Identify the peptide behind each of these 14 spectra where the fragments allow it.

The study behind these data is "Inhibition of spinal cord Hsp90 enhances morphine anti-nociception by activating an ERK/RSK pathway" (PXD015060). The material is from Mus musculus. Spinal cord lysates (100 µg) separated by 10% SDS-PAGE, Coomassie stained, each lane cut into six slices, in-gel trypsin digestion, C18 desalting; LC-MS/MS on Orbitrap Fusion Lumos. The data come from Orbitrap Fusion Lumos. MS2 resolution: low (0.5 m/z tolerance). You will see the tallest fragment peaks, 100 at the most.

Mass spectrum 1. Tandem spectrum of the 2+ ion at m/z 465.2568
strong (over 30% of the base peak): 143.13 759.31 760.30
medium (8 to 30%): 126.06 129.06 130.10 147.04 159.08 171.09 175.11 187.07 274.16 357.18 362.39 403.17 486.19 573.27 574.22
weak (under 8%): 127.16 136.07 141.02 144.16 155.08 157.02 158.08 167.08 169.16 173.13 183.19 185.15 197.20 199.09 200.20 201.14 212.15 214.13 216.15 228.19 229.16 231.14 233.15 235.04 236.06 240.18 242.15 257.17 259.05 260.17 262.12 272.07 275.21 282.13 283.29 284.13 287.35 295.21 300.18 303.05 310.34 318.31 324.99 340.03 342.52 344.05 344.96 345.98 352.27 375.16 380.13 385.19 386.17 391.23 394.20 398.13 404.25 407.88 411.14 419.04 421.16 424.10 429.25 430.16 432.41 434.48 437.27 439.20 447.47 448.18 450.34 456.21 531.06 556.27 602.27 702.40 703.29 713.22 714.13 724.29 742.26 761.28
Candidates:
  AVGEK(ac)EVR - 99%
Modifications: acetylation on K5
Elemental formula: C39H68N12O14
Theoretical neutral mass: 928.4978 Da
Intensity explained: 47%
Peak identities: 143.13 -> a2 | 158.08 -> y1-NH3 | 171.09 -> b2 | 175.11 -> y1 | 228.19 -> b3 | 257.17 -> y2-NH3 | 274.16 -> y2 | 357.18 -> b4 | 385.19 -> y3-H2O | 403.17 -> y3 | 404.25 -> y3+i | 573.27 -> y4 | 574.22 -> y4+i | 702.40 -> y5 | 759.31 -> y6 | 760.30 -> y6+i

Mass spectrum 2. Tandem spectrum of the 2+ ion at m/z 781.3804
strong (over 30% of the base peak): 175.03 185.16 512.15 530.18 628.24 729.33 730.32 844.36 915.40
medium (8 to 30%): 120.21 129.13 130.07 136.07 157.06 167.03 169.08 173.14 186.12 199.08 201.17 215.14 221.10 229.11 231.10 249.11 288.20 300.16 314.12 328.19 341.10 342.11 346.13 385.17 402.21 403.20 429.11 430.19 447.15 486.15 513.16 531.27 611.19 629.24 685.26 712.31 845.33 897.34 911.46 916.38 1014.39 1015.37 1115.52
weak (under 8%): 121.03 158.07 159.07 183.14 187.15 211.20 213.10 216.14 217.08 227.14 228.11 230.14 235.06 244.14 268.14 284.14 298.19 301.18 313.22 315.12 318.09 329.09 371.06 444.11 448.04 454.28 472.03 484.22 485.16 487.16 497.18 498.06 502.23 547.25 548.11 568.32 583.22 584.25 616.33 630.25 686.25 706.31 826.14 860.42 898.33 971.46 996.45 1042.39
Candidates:
  (-nh3)-QSFTTVADTPENLR - 99%
Modifications: ammonia loss on the N-terminus
Elemental formula: C67H104N18O25
Theoretical neutral mass: 1560.7420 Da
Intensity explained: 42%
Peak identities: 157.06 -> y1-H2O | 175.03 -> y1 | 199.08 -> b2 | 288.20 -> y2 | 318.09 -> a3 | 346.13 -> b3 | 385.17 -> y3-NH3 | 402.21 -> y3 | 429.11 -> b4-H2O | 447.15 -> b4 | 448.04 -> b4+i | 530.18 -> b5-H2O | 531.27 -> y4 | 628.24 -> y5 | 712.31 -> y6-NH3 | 729.33 -> y6 | 730.32 -> y6+i | 844.36 -> y7 | 845.33 -> y7+i | 915.40 -> y8 | 996.45 -> y9-H2O | 1014.39 -> y9 or b10-NH3 | 1115.52 -> y10

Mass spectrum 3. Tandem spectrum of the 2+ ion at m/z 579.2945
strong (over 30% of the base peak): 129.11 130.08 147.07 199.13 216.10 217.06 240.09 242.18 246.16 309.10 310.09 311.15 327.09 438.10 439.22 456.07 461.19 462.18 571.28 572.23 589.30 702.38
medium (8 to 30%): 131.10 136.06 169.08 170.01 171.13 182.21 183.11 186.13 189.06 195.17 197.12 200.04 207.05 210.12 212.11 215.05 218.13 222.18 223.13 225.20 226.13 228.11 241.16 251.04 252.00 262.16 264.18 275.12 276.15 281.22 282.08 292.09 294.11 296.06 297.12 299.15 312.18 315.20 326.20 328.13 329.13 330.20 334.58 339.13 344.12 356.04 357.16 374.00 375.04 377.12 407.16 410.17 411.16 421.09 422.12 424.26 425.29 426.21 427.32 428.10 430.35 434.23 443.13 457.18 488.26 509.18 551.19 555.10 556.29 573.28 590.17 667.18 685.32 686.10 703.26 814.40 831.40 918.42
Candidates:
  (-nh3)-QQSELQSQVK - 99%
Modifications: ammonia loss on the N-terminus
Elemental formula: C48H80N14O19
Theoretical neutral mass: 1156.5724 Da
Intensity explained: 41%
Peak identities: 129.11 -> y1-H2O | 147.07 -> y1 | 212.11 -> a2 | 228.11 -> y2-H2O | 240.09 -> b2 | 246.16 -> y2 | 299.15 -> a3 | 309.10 -> b3-H2O | 327.09 -> b3 | 357.16 -> y3-NH3 | 428.10 -> a4 | 438.10 -> b4-H2O | 456.07 -> b4 | 457.18 -> b4+i | 461.19 -> y4 | 462.18 -> y4+i | 551.19 -> b5-H2O | 589.30 -> y5 | 590.17 -> y5+i | 685.32 -> y6-NH3 | 702.38 -> y6 | 703.26 -> y6+i | 814.40 -> y7-NH3 | 831.40 -> y7 | 918.42 -> y8

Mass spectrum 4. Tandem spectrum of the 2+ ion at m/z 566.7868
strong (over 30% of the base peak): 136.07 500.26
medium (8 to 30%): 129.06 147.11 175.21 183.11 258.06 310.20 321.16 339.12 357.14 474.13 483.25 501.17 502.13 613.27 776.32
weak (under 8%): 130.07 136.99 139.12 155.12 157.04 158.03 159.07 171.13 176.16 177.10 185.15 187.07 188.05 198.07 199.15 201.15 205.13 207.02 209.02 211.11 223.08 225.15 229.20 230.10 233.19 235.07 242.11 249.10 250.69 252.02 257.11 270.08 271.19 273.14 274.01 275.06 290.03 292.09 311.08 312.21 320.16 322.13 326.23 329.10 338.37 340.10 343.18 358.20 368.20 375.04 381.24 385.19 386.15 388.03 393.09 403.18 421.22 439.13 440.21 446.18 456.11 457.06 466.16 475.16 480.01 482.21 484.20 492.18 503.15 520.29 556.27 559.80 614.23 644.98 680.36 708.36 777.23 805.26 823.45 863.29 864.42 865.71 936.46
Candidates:
  (-nh3)-QASSYIPLDR - 99%
Modifications: ammonia loss on the N-terminus
Elemental formula: C50H77N13O17
Theoretical neutral mass: 1131.5560 Da
Intensity explained: 51%
Peak identities: 136.07 -> imm Y | 157.04 -> y1-H2O | 175.21 -> y1 | 183.11 -> b2 | 242.11 -> a3 | 252.02 -> b3-H2O | 270.08 -> b3 | 273.14 -> y2-NH3 | 290.03 -> y2 | 329.10 -> a4 | 339.12 -> b4-H2O | 357.14 -> b4 | 358.20 -> b4+i | 386.15 -> y3-NH3 | 403.18 -> y3 | 482.21 -> y4-H2O | 483.25 -> y4-NH3 | 484.20 -> y4-NH3+i | 500.26 -> y4 | 501.17 -> y4+i | 613.27 -> y5 | 614.23 -> y5+i | 776.32 -> y6

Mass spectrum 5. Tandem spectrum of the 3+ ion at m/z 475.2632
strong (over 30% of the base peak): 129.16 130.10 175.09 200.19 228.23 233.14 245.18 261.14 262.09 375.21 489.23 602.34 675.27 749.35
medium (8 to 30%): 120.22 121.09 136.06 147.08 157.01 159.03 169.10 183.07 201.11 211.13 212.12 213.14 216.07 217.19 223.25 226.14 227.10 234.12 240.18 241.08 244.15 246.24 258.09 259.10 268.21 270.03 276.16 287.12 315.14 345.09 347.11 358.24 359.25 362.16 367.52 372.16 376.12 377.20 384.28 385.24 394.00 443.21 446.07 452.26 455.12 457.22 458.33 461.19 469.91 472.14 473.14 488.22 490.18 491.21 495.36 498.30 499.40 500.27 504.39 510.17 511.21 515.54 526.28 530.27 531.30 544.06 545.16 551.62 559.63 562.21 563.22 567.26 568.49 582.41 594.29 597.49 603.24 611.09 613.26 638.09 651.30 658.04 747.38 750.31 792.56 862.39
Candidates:
  M(ox)KNTAIFINISR - 99%
Modifications: oxidation on M1
Elemental formula: C62H106N18O18S
Theoretical neutral mass: 1422.7653 Da
Intensity explained: 32%
Peak identities: 175.09 -> y1 | 245.18 -> y4^2 | 258.09 -> b2-H2O | 259.10 -> b2-NH3 | 262.09 -> y2 | 276.16 -> b2 | 362.16 -> a3 | 372.16 -> b3-H2O | 375.21 -> y3 | 489.23 -> y4 | 490.18 -> y4+i | 545.16 -> b5-NH3 | 562.21 -> b5 | 563.22 -> b5+i | 602.34 -> y5 | 603.24 -> y5+i | 675.27 -> b6 | 749.35 -> y6 | 750.31 -> y6+i | 862.39 -> y7

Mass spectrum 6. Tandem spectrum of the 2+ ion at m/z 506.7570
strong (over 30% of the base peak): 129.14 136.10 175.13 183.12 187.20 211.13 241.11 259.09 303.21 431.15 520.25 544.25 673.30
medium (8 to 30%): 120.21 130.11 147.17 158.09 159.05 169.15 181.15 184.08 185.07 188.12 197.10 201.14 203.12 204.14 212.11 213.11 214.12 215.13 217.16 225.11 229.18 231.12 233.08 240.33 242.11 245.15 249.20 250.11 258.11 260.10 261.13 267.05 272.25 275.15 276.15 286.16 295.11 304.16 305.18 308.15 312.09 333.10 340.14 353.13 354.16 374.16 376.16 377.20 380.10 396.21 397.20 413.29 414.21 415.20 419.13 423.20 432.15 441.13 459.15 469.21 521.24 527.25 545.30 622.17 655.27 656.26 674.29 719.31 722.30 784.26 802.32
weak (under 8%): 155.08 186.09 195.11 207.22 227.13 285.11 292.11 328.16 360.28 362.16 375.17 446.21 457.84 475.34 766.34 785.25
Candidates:
  (-nh3)-QVEELQQR - 99%
Modifications: ammonia loss on the N-terminus
Elemental formula: C42H69N13O16
Theoretical neutral mass: 1011.4985 Da
Intensity explained: 38%
Peak identities: 158.09 -> y1-NH3 | 175.13 -> y1 | 183.12 -> a2 | 211.13 -> b2 | 285.11 -> y2-H2O | 286.16 -> y2-NH3 | 303.21 -> y2 | 312.09 -> a3 | 328.16 -> y5-H2O^2 | 340.14 -> b3 | 414.21 -> y3-NH3 | 415.20 -> y3-NH3+i | 431.15 -> y3 | 432.15 -> y3+i | 469.21 -> b4 | 527.25 -> y4-NH3 | 544.25 -> y4 | 545.30 -> y4+i | 673.30 -> y5 | 674.29 -> y5+i | 802.32 -> y6

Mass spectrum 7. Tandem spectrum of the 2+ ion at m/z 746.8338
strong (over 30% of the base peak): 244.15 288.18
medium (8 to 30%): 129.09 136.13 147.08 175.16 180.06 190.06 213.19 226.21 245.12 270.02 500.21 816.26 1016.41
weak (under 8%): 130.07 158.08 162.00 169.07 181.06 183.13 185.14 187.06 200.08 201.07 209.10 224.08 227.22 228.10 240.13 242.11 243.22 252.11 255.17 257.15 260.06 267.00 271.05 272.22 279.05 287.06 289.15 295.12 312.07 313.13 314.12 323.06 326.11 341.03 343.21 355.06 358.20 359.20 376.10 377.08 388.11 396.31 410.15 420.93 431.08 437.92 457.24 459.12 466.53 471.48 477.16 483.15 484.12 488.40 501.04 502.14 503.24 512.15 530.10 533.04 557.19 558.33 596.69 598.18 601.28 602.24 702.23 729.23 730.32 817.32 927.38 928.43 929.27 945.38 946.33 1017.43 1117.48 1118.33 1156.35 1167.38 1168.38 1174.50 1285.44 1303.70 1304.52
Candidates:
  (ac)-M(ox)EGTAESQTPDLR - 99%
Modifications: acetylation on the N-terminus and oxidation on M1
Elemental formula: C59H97N17O26S
Theoretical neutral mass: 1491.6511 Da
Intensity explained: 32%
Peak identities: 158.08 -> y1-NH3 | 162.00 -> a1 | 175.16 -> y1 | 190.06 -> b1 | 270.02 -> y2-H2O | 288.18 -> y2 | 376.10 -> b3 | 459.12 -> b4-H2O | 477.16 -> b4 | 483.15 -> y4-NH3 | 500.21 -> y4 | 501.04 -> y4+i | 530.10 -> b5-H2O | 601.28 -> y5 | 729.23 -> y6 | 730.32 -> y6+i | 816.26 -> y7 | 817.32 -> y7+i | 927.38 -> y8-H2O | 945.38 -> y8 | 946.33 -> y8+i | 1016.41 -> y9 | 1017.43 -> y9+i | 1117.48 -> y10 | 1174.50 -> y11 | 1285.44 -> y12-H2O

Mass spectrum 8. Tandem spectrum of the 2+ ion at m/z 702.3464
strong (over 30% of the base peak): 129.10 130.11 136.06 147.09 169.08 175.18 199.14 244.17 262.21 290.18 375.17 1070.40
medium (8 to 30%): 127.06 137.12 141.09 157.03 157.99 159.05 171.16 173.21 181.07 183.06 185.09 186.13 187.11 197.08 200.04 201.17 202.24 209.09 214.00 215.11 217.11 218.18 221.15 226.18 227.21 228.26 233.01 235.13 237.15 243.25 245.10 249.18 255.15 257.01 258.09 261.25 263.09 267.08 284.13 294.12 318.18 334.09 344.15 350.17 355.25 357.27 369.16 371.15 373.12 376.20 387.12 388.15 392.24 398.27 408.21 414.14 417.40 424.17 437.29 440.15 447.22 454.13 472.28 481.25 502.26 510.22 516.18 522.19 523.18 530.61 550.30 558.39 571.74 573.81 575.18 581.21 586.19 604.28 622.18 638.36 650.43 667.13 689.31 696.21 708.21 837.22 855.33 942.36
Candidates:
  K(ac)YGASFGEFIDK - 85%
  (ac)-KYGASFGEFIDK - 15%
The doubt is over which residue is modified.
Modifications: acetylation on K1
Elemental formula: C66H94N14O20
Theoretical neutral mass: 1402.6769 Da
Intensity explained: 22%
Peak identities for the first candidate: 129.10 -> y1-H2O | 136.06 -> imm Y | 147.09 -> y1 | 262.21 -> y2 | 334.09 -> b2 | 373.12 -> b3-H2O | 375.17 -> y3 | 522.19 -> y4 | 696.21 -> b6 | 708.21 -> y6 | 855.33 -> y7 | 942.36 -> y8 | 1070.40 -> y10

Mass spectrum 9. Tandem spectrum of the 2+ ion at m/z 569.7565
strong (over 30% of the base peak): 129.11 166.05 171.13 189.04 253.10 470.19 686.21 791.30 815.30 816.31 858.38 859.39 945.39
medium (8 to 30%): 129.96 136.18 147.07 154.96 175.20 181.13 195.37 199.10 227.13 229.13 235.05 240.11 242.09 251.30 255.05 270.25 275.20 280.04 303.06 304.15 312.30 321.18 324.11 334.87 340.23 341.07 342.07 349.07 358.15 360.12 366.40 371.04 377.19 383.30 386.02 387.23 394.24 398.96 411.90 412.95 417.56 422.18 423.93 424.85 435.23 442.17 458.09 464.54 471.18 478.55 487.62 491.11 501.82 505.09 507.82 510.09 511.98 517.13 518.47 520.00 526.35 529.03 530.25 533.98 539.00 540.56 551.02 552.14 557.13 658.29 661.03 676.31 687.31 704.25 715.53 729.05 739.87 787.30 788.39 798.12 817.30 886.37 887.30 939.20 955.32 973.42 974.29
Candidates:
  RLAESEEASM(ox) - 99%
Modifications: oxidation on M10
Elemental formula: C44H75N13O20S
Theoretical neutral mass: 1137.4972 Da
Intensity explained: 33%
Peak identities: 129.11 -> a1 | 166.05 -> y1 | 235.05 -> y2-H2O | 242.09 -> a2 | 253.10 -> y2 or b2-NH3 | 324.11 -> b3-NH3 or y3 | 341.07 -> b3 | 442.17 -> a4 | 470.19 -> b4 | 471.18 -> b4+i | 686.21 -> b6 | 687.31 -> b6+i | 798.12 -> y7 | 815.30 -> b7 | 816.31 -> b7+i | 886.37 -> b8 | 887.30 -> b8+i | 973.42 -> b9 | 974.29 -> b9+i

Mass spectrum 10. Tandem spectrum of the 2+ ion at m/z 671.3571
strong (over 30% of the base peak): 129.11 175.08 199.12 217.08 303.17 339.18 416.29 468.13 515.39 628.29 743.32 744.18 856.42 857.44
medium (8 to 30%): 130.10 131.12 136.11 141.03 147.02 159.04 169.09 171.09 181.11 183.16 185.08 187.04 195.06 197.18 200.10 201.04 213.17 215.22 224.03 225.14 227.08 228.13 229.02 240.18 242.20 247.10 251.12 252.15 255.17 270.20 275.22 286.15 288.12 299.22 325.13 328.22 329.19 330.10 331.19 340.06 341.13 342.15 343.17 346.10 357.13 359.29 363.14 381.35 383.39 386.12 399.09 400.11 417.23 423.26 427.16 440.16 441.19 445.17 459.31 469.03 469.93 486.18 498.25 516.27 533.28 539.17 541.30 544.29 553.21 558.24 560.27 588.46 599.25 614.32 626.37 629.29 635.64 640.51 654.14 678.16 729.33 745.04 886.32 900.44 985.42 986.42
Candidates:
  (-nh3)-QSASELDLVLQR - 99%
Modifications: ammonia loss on the N-terminus
Elemental formula: C57H96N16O21
Theoretical neutral mass: 1340.6936 Da
Intensity explained: 49%
Peak identities: 171.09 -> a2 | 175.08 -> y1 | 181.11 -> b2-H2O | 199.12 -> b2 | 242.20 -> a3 | 252.15 -> b3-H2O | 270.20 -> b3 | 303.17 -> y2 | 339.18 -> b4-H2O | 357.13 -> b4 | 416.29 -> y3 | 417.23 -> y3+i | 468.13 -> b5-H2O | 469.03 -> b5-H2O+i | 486.18 -> b5 | 515.39 -> y4 | 516.27 -> y4+i | 599.25 -> b6 | 628.29 -> y5 | 629.29 -> y5+i | 743.32 -> y6 | 744.18 -> y6+i | 856.42 -> y7 | 857.44 -> y7+i | 985.42 -> y8 | 986.42 -> y8+i

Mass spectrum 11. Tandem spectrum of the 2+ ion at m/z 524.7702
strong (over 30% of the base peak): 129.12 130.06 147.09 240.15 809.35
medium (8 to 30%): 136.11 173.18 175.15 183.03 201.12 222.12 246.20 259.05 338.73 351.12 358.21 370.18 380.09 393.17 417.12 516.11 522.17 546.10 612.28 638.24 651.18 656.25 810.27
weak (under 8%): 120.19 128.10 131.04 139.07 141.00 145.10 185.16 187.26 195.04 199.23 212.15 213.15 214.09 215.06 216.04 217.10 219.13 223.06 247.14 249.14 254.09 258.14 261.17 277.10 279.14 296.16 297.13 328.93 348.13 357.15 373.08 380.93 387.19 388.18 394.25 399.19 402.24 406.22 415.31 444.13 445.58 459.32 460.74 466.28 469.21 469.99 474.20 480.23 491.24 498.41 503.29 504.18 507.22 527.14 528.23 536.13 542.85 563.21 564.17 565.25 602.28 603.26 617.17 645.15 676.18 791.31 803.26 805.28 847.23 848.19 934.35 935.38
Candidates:
  (-nh3)-QKGTEEFVK - 99%
Modifications: ammonia loss on the N-terminus
Elemental formula: C47H73N11O16
Theoretical neutral mass: 1047.5237 Da
Intensity explained: 42%
Peak identities: 129.12 -> y1-H2O | 147.09 -> y1 | 212.15 -> a2 | 222.12 -> b2-H2O | 240.15 -> b2 | 246.20 -> y2 | 279.14 -> b3-H2O | 297.13 -> b3 | 370.18 -> a4 | 380.09 -> b4-H2O | 393.17 -> y3 | 394.25 -> y3+i | 522.17 -> y4 | 527.14 -> b5 | 638.24 -> b6-H2O | 651.18 -> y5 | 656.25 -> b6 | 791.31 -> y7-H2O | 803.26 -> b7 | 809.35 -> y7 | 810.27 -> y7+i

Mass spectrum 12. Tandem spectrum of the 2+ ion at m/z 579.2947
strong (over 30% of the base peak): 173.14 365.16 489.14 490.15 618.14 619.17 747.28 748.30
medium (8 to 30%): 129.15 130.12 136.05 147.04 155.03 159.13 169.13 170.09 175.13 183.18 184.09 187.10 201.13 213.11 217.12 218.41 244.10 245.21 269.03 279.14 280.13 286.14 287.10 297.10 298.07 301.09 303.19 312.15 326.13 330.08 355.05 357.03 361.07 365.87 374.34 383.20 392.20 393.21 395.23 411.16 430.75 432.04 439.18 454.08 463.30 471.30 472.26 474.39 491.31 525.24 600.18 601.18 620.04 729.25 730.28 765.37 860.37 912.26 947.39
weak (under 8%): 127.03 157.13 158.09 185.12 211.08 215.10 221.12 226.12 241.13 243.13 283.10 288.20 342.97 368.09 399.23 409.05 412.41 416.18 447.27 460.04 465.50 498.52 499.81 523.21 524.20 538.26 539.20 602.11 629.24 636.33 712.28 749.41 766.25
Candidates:
  (-nh3)-QVSIEEGERK - 99%
Modifications: ammonia loss on the N-terminus
Elemental formula: C48H80N14O19
Theoretical neutral mass: 1156.5724 Da
Intensity explained: 37%
Peak identities: 147.04 -> y1 | 211.08 -> b2 | 280.13 -> b3-H2O | 286.14 -> y2-NH3 | 298.07 -> b3 | 303.19 -> y2 | 365.16 -> y6-H2O^2 | 374.34 -> y6^2 | 383.20 -> a4 | 393.21 -> b4-H2O | 411.16 -> b4 | 430.75 -> y7^2 | 432.04 -> y3 | 474.39 -> y8^2 | 489.14 -> y4 | 523.21 -> b5-NH3 | 618.14 -> y5 | 729.25 -> y6-H2O | 747.28 -> y6 | 748.30 -> y6+i | 860.37 -> y7 | 947.39 -> y8

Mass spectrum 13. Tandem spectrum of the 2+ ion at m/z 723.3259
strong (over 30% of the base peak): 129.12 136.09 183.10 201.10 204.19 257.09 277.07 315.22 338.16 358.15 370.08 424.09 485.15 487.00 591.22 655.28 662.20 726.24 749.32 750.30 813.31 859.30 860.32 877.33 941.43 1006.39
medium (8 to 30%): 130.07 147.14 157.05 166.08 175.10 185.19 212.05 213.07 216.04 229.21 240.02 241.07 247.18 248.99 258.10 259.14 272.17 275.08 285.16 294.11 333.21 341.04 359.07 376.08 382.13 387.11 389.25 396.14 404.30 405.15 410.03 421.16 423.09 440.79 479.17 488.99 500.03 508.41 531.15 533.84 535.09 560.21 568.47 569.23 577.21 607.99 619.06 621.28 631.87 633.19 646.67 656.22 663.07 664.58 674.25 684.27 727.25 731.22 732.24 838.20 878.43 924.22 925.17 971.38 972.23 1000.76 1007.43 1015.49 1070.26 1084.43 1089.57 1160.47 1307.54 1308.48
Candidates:
  EVM(ox)EQSAGIM(ox)YR - 99%
Modifications: oxidation on M3 and oxidation on M10
Elemental formula: C59H96N16O22S2
Theoretical neutral mass: 1444.6327 Da
Intensity explained: 22%
Peak identities: 136.09 -> imm Y | 157.05 -> y1-H2O | 175.10 -> y1 | 201.10 -> a2 | 229.21 -> b2 | 338.16 -> y2 | 358.15 -> b3-H2O | 359.07 -> b3-H2O+i | 376.08 -> b3 | 485.15 -> y3 | 633.19 -> b5 | 655.28 -> y5 | 726.24 -> y6 | 727.25 -> y6+i | 813.31 -> y7 | 941.43 -> y8

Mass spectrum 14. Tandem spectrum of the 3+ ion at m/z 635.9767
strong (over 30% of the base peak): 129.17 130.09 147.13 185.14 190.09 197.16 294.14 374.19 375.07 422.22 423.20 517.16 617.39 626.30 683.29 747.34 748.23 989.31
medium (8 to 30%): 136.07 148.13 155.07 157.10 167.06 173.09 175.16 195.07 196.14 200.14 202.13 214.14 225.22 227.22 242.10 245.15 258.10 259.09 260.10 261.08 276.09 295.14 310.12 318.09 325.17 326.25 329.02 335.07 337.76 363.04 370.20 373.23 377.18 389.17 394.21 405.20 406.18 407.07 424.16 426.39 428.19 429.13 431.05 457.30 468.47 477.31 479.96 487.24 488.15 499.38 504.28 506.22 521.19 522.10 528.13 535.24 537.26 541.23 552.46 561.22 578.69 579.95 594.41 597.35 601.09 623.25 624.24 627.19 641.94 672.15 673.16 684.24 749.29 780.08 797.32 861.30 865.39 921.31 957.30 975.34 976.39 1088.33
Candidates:
  (ac)-M(ox)QLKPM(ox)EINPEM(ox)LNK - 65%
  M(ox)QLK(ac)PM(ox)EINPEM(ox)LNK - 35%
The doubt is over which residue is modified.
Peak identities for the first candidate: 147.13 -> y1 | 190.09 -> b1 | 261.08 -> y2 | 318.09 -> b2 | 374.19 -> y3 | 521.19 -> y4 | 541.23 -> b4-H2O | 552.46 -> y9^2 | 747.34 -> y6 | 861.30 -> y7